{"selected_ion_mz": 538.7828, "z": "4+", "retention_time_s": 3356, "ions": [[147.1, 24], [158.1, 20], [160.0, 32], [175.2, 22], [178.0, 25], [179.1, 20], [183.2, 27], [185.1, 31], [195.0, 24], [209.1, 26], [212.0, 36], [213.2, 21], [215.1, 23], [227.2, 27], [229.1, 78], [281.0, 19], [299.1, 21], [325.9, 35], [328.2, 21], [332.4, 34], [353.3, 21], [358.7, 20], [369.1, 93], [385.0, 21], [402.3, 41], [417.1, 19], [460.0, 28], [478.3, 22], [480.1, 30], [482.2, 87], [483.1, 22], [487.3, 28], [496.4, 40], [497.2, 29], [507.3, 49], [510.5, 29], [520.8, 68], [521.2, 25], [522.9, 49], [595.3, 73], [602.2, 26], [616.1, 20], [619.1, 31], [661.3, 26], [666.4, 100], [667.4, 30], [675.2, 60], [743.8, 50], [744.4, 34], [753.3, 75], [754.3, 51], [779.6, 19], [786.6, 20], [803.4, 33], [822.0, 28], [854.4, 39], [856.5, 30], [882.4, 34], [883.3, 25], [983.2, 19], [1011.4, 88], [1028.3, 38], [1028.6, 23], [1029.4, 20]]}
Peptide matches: {"C(pyrocam)LPRQDEEKPLHALLHGR": 0.70}
Precursor neutral mass: 2151.102 Da
Interpreted peaks: 175.2 = y1, 369.1 = y3, 185.1 = y3²⁺, 482.2 = y4, 595.3 = y5, 666.4 = y6, 803.4 = y7, 402.3 = y7²⁺, 507.3 = y9²⁺, 822.0 = y14²⁺, 753.3 = b6, 882.4 = b7, 1011.4 = b8, 619.1 = b10²⁺, 675.2 = b11²⁺, 743.8 = b12²⁺, 496.4 = b12³⁺, 779.6 = b13²⁺, 158.1 = y1-NH3, 215.1 = y2-NH3, 229.1 = a2, 483.1 = y4+i, 667.4 = y6+i

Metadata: Proteins were digested with trypsin. Precursors were fragmented using HCD. The fragment scans are low resolution (about ±0.5 m/z).